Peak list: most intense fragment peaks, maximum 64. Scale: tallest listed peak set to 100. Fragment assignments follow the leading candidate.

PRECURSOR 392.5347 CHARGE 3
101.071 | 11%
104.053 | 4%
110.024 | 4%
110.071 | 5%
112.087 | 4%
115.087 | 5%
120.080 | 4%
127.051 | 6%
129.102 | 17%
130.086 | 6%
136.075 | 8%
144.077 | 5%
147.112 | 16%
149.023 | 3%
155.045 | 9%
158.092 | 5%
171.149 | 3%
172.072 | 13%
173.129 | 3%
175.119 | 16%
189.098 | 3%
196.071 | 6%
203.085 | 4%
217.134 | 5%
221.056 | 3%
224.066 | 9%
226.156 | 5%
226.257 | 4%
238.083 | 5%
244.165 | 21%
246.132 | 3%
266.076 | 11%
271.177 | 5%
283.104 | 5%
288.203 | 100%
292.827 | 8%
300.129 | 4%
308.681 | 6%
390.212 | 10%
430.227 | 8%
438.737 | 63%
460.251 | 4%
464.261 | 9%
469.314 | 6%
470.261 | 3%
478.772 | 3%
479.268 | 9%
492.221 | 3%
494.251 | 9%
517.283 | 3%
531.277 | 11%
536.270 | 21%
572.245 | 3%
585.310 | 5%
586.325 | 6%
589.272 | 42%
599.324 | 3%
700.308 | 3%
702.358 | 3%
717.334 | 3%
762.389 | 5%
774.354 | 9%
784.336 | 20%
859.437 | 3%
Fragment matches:
- 175.119: y1+
- 288.203: y2+
- 460.251: y4+
- 308.681: y5++
- 390.212: y6++
- 438.737: y7++
- 292.827: y7+++
- 531.277: y9++
- 172.072: b2+
- 300.129: b3+
- 158.092: y1-NH3+
- 271.177: y2-NH3+
- 599.324: y5-NH3+
- 762.389: y6-NH3+
- 859.437: y7-NH3+
- 430.227: y7-NH3++
- 494.251: y8-NH3++
- 155.045: b2-NH3+
- 283.104: b3-NH3+
- 144.077: a2+
- 492.221: internal-YRGD
- 589.272: internal-PYRGD
- 702.358: internal-PYRGDL
- 101.071: imm Q
- 112.087: imm R-NH3
- 136.075: imm Y
Leading candidate: NGQPYRGDLR (confidence 0.99)
Modified residues: none; Calculated mass: 1174.5843 Da; Precursor error: -1.7 ppm; Bonds covered: 8 of 9; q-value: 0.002; Measured neutral mass: 1174.582 Da; Residues the ladder does not order: G7-D8

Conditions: Enzymatic digestion was performed using trypsin. The mass spectrometer was Orbitrap Exploris 480.